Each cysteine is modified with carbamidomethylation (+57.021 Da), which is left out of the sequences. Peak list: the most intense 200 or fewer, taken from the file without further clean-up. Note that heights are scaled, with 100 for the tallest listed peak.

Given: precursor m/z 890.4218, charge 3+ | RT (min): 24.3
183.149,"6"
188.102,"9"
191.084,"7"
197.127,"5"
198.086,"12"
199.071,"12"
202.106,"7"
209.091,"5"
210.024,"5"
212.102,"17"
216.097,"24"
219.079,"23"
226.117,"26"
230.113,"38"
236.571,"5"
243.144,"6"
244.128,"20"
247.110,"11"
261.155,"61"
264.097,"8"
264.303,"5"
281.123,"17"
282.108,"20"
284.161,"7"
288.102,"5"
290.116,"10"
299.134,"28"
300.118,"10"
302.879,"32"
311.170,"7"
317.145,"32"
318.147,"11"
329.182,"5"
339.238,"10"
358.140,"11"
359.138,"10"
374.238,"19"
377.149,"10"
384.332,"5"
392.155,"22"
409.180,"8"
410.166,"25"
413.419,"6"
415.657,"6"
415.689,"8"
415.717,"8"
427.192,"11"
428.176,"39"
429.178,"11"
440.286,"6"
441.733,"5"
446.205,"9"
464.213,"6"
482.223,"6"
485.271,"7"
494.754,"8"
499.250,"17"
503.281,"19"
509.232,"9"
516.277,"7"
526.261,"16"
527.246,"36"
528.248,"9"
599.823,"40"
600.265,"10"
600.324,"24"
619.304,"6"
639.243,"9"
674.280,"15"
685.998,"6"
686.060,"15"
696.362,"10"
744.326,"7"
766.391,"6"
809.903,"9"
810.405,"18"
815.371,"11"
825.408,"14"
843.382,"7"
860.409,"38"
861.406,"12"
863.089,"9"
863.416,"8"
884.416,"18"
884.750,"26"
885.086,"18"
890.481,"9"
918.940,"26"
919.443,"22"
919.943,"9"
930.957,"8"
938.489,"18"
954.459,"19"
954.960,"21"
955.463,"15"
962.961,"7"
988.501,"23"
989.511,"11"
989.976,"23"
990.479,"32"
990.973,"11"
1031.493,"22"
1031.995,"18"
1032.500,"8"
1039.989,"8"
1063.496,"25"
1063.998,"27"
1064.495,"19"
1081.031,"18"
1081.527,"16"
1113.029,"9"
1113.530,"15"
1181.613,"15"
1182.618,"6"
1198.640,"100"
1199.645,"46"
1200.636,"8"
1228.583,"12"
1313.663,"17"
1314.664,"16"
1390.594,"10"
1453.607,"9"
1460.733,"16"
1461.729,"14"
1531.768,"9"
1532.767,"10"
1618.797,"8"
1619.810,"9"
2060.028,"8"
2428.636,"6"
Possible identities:
- QSTQVM[Oxidation]AASMSAFDPLKNQDEINK, firm, 99%
Elemental formula: C111H181N31O41S2
Mass error: -1.4 ppm
Intensity explained: 74%
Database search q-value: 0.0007
Protein match: TFG protein (Tfg, Q9Z1A1)
Residues: 157-180
Organism: Mus musculus
Measured neutral mass: 2668.244 Da
Stretches of unproven order: Q1-S2, S9-M10, P15-L16, N18-D20, N23-K24
Interpreted peaks: 261.155 y2, 374.238 y3, 503.281 y4, 860.409 y7, 988.501 y8, 494.754 y8++, 1198.640 y10, 599.823 y10++, 1313.663 y11, 1460.733 y12, 1531.768 y13, 766.391 y13++, 1618.797 y14, 809.903 y14++, 918.940 y16++, 954.459 y17++, 989.976 y18++, 1063.496 y19++, 1113.029 y20++, 216.097 b2, 317.145 b3, 243.144 y2-H2O, 244.128 y2-NH3, 485.271 y4-H2O, 843.382 y7-NH3, 1181.613 y10-NH3, 1031.493 y19-CH4SO++, 1081.031 y20-CH4SO++, 198.086 b2-H2O, 199.071 b2-NH3, 299.134 b3-H2O, 300.118 b3-NH3, 427.192 b4-H2O, 428.176 b4-NH3, 526.261 b5-H2O, 527.246 b5-NH3, 674.280 b6-NH3, 744.326 b7-H2O, 815.371 b8-H2O, 1453.607 b14-H2O, 188.102 a2, 884.416 p-H2O+++, 191.084 int. M[Oxidation]A-CO, 212.102 int. TQ-H2O, 219.079 int. M[Oxidation]A, 230.113 int. TQ, 247.110 int. VM[Oxidation], 290.116 int. M[Oxidation]AA, 311.170 int. TQV-H2O, 318.147 int. VM[Oxidation]A, 329.182 int. TQV, 339.238 int. PLK, 377.149 int. M[Oxidation]AAS, 446.205 int. QVM[Oxidation]A, 696.362 int. PLKNQD, 429.178 b4-NH3 isotope, 528.248 b5-NH3 isotope, 600.324 y10++ isotope, 861.406 y7 isotope, 884.750 p-H2O+++ isotope, 885.086 p-H2O+++ 2nd isotope, 919.443 y16++ isotope, 919.943 y16++ 2nd isotope, 954.960 y17++ isotope, 955.463 y17++ 2nd isotope, 989.511 y8 isotope, 990.479 y18++ isotope, 990.973 y18++ 2nd isotope, 1031.995 y19-CH4SO++ isotope, 1032.500 y19-CH4SO++ 2nd isotope, 1063.998 y19++ isotope, 1064.495 y19++ 2nd isotope, 1081.527 y20-CH4SO++ isotope, 1113.530 y20++ isotope, 1182.618 y10-NH3 isotope, 1199.645 y10 isotope, 1314.664 y11 isotope, 1461.729 y12 isotope, 1532.767 y13 isotope, 1619.810 y14 isotope

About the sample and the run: Taxonomy: Mus musculus. Heart lysates in RIPA buffer immunoprecipitated with anti-DBT, anti-MCCA or IgG on protein G beads; tryptic peptides analysed label-free by nanoLC C18 on Q Exactive HF, positive ESI, data-dependent acquisition. Sample conditions: treatment: anti-MCCA antibody pull-down. Cleavage enzyme: trypsin. For these spectra the fragmentation method was HCD.